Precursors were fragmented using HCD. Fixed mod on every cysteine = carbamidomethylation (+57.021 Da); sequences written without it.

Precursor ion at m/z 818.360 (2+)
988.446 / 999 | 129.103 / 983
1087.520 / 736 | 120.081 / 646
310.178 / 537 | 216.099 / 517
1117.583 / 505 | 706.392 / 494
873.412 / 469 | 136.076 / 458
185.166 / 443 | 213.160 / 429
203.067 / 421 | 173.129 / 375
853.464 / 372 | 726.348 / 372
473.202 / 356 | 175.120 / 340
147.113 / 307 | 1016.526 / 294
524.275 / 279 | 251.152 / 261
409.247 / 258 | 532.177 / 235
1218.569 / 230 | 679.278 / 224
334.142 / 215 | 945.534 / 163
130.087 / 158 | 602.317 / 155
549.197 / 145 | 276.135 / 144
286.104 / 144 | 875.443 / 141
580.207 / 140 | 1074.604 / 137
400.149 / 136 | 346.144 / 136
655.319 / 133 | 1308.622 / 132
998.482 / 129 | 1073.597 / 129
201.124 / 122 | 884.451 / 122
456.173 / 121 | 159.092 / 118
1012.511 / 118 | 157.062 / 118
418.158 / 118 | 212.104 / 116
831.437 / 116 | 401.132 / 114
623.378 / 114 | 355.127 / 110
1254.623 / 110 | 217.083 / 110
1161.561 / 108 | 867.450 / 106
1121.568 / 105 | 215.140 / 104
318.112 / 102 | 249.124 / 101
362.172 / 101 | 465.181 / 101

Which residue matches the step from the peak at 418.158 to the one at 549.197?
A difference of 131.039 is observed; it matches methionine (M), residue mass 131.040.

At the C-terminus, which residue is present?
It is lysine (K).

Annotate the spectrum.
y1 at 147.113, y2 at 310.178, y3 at 409.247, y4 at 524.275, y5 at 655.319, y6 at 726.348, y7 at 873.412, y8 at 988.446, y9 at 1087.520, y10 at 1218.569, b2 at 203.067, b4 at 418.158, b5 at 549.197, y1-H2O at 129.103, y1-NH3 at 130.087, b3-H2O at 286.104, b4-H2O at 400.149, b4-NH3 at 401.132, b5-NH3 at 532.177, TN internal at 216.099, DT internal at 217.083, AMD internal at 318.112, DFA internal at 334.142, MVD internal at 346.144, VDF internal at 362.172, DFAM internal at 465.181, immonium F at 120.081, immonium Y at 136.076

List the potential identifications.
SDTNMVDFAMDVYK
Est. probability: 0.99

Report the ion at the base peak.
The ion observed at m/z 988.446 is y8. It represents the last 8 residues (DFAMDVYK), charge 1+.